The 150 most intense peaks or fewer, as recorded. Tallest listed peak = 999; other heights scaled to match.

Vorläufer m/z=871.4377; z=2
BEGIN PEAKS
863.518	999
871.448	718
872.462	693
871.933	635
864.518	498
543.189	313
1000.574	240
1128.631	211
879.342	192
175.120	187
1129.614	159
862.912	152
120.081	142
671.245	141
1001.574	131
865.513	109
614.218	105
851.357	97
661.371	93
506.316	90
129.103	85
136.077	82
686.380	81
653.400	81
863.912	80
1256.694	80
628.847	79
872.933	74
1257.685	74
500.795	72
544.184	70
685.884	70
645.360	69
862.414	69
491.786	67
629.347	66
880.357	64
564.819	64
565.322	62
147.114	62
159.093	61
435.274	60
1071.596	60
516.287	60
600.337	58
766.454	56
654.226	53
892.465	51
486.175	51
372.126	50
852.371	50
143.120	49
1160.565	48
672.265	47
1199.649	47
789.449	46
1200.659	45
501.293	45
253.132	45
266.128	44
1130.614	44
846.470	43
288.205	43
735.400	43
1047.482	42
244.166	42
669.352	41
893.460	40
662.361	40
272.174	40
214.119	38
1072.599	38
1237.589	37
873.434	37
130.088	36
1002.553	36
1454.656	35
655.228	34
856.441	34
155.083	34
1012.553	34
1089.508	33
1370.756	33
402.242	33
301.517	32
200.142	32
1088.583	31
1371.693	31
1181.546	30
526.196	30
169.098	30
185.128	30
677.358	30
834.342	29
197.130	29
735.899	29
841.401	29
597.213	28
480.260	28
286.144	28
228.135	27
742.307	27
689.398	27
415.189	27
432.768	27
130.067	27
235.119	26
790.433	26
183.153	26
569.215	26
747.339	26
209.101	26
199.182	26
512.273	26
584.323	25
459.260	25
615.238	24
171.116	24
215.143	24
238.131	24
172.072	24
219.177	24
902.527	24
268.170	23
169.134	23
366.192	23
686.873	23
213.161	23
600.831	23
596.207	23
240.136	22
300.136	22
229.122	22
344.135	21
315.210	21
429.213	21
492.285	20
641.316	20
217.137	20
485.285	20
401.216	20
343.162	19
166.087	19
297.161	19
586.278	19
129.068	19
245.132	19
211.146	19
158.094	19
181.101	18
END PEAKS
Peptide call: C(pyrocam)EVNGAGAHPLFAFLR, 75%
Fragment annotation: {"175.120": "y1", "288.205": "y2", "435.274": "y3", "506.316": "y4", "766.454": "y6", "863.518": "y7", "1000.574": "y8", "500.795": "y8 2+", "1071.596": "y9", "1128.631": "y10", "564.819": "y10 2+", "1199.649": "y11", "600.337": "y11 2+", "1256.694": "y12", "628.847": "y12 2+", "1370.756": "y13", "685.884": "y13 2+", "735.400": "y14 2+", "372.126": "b3", "486.175": "b4", "543.189": "b5", "614.218": "b6", "671.245": "b7", "879.342": "b9", "1454.656": "b14", "158.094": "y1-NH3", "677.358": "y13-NH3 2+", "596.207": "b6-H2O", "654.226": "b7-NH3", "344.135": "a3", "862.414": "precursor-H2O 2+", "862.912": "precursor-NH3 2+", "172.072": "internal NG", "211.146": "internal PL", "214.119": "internal VN", "235.119": "internal HP", "343.162": "internal EVN", "120.081": "Imm-F", "501.293": "y8 2+ 13C", "565.322": "y10 2+ 13C", "629.347": "y12 2+ 13C", "655.228": "b7-NH3 13C", "686.380": "y13 2+ 13C", "735.899": "y14 2+ 13C", "864.518": "y7 13C", "1001.574": "y8 13C", "1072.599": "y9 13C", "1200.659": "y11 13C"}

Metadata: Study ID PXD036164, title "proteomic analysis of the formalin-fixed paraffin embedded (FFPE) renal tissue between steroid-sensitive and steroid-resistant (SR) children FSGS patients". Biological source: Homo sapiens. The sample: material: kidney biopsy, formalin-fixed paraffin-embedded; clinical group: focal segmental glomerulosclerosis (children). Protein cleavage by trypsin. For these measurements the instrument was Q Exactive HF and fragmentation was done by HCD.